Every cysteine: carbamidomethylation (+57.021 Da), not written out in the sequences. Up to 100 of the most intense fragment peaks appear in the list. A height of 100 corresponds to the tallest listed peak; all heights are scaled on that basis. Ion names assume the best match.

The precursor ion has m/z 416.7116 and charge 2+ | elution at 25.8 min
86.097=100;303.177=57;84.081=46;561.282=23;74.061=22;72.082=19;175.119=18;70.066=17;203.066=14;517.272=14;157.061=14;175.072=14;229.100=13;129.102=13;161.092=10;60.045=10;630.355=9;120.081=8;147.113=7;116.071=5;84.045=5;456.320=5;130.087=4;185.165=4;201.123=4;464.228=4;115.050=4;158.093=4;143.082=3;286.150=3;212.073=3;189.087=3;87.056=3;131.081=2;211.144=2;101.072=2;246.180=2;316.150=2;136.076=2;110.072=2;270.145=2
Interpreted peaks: immonium L/I at 86.097, y2 at 303.177, immonium V at 72.082, y1 at 175.119, b2 at 203.066, y4 at 517.272, a2 at 175.072, a1 at 60.045, y5 at 630.355, immonium Q-NH3 at 84.045, y1-NH3 at 158.093, y2-NH3 at 286.150, immonium Q at 101.072, b3 at 316.150
Best match: SDLVDQR, 90%
Modifications: none
Molecular formula: C33H57N11O14
Mass error: +0.0 ppm
Explained intensity: 54%
Cleavages seen: 4 of 6

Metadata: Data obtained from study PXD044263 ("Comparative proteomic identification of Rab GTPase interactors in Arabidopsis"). The sample comes from Arabidopsis thaliana. Enzyme: trypsin. The measurements were made on Q Exactive.